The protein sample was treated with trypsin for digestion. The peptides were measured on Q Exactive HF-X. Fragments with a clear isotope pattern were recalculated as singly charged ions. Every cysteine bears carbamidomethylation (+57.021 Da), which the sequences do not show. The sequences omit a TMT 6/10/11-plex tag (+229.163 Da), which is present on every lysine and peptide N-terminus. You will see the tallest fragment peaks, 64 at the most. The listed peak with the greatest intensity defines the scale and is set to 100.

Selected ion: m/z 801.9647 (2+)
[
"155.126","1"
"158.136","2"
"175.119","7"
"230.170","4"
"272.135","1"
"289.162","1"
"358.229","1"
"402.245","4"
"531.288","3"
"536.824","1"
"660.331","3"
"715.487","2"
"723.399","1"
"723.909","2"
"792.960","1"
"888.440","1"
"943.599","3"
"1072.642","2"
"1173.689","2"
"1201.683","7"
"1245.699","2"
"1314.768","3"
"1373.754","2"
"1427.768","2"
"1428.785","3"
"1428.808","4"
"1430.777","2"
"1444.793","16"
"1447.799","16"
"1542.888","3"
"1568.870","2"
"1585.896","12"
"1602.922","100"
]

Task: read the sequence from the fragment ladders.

Given a precursor m/z of 801.9647 and a charge of 2+, the neutral mass equals 1601.915 Da.

From the C-terminus, the y series, with water plus one proton (19.018) as its origin:
y1 175.119: +156.101 = R
y2 289.162: +114.043 = N
y3 402.245: +113.083 = L/I
y4 531.288: +129.043 = E
y5 660.331: +129.043 = E
y7 888.440: +228.109 = a gap consistent with D + L/I, or E + V, or M + P
y8 1245.699: +357.259 = K(+229.16)
The whole peptide (MH+) lies 357.22 above the last y ion, matching Q with the terminal +229.16

b series (read from the N-terminus; start 1.007, a proton):
b1 358.229: +357.222 = Q with the terminal +229.16
b2 715.487: +357.258 = K(+229.16)
b4 943.599: +228.112 = a gap consistent with D + L/I, or E + V, or M + P
b5 1072.642: +129.043 = E
b6 1201.683: +129.041 = E
b7 1314.768: +113.085 = L/I
b8 1428.808: +114.040 = N
Step from the final b ion to the whole peptide (MH+ - H2O): 156.10 = R

Result: QK<gap 228.112>EELNR, incomplete where a mass is shown. Read L as L or I.

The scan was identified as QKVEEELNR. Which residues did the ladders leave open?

VE weighs 228.111, for the gap of 228.112.
Calculated mass 1601.914 Da; observed 1601.915 Da.

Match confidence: 0.99
Labelled peaks: y1 175.119, intact tag 230.170, y2-NH3 272.135, y2 289.162, b1 358.229, y3 402.245, y4 531.288, b5^2 536.824, y5 660.331, b2 715.487, precursor-H2O^2 792.960, y7 888.440, b4 943.599, b5 1072.642, a6 1173.689, b6 1201.683, y8 1245.699, b7 1314.768, b8 1428.808, precursor 1602.922